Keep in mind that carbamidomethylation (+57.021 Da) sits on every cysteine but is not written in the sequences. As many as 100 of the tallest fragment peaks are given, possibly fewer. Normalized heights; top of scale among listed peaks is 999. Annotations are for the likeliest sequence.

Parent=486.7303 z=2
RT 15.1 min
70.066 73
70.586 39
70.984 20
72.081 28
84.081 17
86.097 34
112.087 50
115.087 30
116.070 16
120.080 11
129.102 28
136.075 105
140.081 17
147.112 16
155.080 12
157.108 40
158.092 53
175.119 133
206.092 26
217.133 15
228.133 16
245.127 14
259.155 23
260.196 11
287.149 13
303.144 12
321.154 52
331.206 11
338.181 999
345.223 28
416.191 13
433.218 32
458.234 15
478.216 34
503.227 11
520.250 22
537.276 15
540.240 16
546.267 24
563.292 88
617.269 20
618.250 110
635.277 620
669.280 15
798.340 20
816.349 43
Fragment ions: 175.12 -> y1 +R, 338.18 -> y2 +Y, 540.24 -> y4 +SD, 669.28 -> y5 +E, 816.35 -> y6 +F, 433.22 -> b3 +RFE, 520.25 -> b4 +S, 635.28 -> b5 +D, 798.34 -> b6 +Y, 157.11 -> y1-H2O, 158.09 -> y1-NH3, 321.15 -> y2-NH3, 287.15 -> b2-NH3, 416.19 -> b3-NH3, 503.23 -> b4-NH3, 617.27 -> b5-H2O, 618.25 -> b5-NH3, 478.22 -> precursor-NH3^2+, 112.09 -> imm. R-NH3, 120.08 -> imm. F, 136.08 -> imm. Y
Candidate sequences: {"RFESDYR": "99%"}
Elemental formula: C42H61N13O14
Error: -0.0 ppm
Matched intensity: 79%
Precursor neutral mass: 971.446 Da
Residues the ladder does not order: none

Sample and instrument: The protease here was trypsin. These are HCD spectra acquired on Q Exactive Plus.